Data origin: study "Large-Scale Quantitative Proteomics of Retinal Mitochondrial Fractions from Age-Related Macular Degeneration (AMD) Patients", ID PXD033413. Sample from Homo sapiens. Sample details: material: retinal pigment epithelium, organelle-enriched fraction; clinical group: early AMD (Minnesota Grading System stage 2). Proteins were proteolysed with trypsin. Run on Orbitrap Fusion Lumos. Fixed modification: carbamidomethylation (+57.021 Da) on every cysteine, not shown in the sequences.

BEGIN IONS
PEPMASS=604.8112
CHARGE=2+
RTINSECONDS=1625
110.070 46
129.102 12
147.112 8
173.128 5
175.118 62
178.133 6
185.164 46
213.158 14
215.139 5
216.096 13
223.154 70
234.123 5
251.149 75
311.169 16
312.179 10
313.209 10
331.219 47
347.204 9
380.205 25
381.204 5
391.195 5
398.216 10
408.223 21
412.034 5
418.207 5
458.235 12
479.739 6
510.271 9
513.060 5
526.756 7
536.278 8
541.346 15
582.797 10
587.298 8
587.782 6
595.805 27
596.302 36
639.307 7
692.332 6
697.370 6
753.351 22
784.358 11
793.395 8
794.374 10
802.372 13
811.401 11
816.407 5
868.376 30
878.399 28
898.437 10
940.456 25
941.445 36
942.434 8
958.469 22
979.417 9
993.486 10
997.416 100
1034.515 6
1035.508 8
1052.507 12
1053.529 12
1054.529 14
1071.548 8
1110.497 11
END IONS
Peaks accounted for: {"y1 +R": 175.118, "y2 +R": 331.219, "y6": 811.401, "y7 +F": 958.469, "y7++": 479.739, "y8 +L": 1071.548, "y8++": 536.278, "b2 +HL": 251.149, "b3 +F": 398.216, "b7": 878.399, "y2-H2O": 313.209, "y6-H2O": 793.395, "y6-NH3": 794.374, "y7-H2O": 940.456, "y7-NH3": 941.445, "y8-NH3": 1054.529, "b3-H2O": 380.205, "a2": 223.154, "precursor-H2O++": 595.805, "imm(H)": 110.070, "precursor-H2O++ iso1": 596.302}
Matches:
1. HLFTTYDRR, firm, 98%
Mods: none | Theoretical neutral mass: 1207.6098 Da | Error: -1.6 ppm | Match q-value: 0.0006 | Protein: Retinol-binding protein 3 (RBP3, P10745) | Residues: 505-513 | Protein's organism: Homo sapiens | Precursor neutral mass: 1207.608 Da | Termini: one end was not made by the enzyme | Residues whose order the peaks leave open: T4-D7